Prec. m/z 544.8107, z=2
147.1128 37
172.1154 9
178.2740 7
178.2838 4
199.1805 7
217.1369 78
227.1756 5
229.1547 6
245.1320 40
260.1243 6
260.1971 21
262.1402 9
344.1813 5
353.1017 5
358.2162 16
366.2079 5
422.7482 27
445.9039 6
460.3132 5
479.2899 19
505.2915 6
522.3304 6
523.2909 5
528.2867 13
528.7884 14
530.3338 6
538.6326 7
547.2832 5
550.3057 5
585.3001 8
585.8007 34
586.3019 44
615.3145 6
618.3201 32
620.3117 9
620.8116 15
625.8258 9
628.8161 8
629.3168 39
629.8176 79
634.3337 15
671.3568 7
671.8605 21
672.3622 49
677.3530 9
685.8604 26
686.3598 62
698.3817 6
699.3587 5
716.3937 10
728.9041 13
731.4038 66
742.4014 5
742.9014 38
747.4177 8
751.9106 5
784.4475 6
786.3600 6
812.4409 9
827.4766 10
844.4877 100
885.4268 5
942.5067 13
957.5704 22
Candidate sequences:
1. MLLLAREDK: very strong
Formula: C47H85N13O14S; Calculated monoisotopic mass: 1087.6060 Da; Precursor mass error: +0.8 ppm; Intensity explained: 42%; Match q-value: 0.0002; From protein: Proteasomal ATPase-associated factor 1 (PAAF1, Q9BRP4); Residues: 253-261; Species: Homo sapiens; Measured neutral mass: 1087.607 Da; Residues the ladder does not order: R6-E7
Peak assignments:
147.1128 → y1
199.1805 → LL-CO internal
217.1369 → a2
227.1756 → LL internal
245.1320 → b2
262.1402 → y2
358.2162 → b3
366.2079 → y6++
422.7482 → y7++
479.2899 → y8++
547.2832 → y4
618.3201 → y5
731.4038 → y6
827.4766 → b7
844.4877 → y7
942.5067 → b8
957.5704 → y8

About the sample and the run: The study's record names Homo sapiens and Mus musculus. Experimental condition: genotype: JMJD5 catalytically dead mutant. The sample was digested using trypsin. Tandem mass spectra were obtained on Orbitrap Fusion Lumos by means of HCD fragmentation.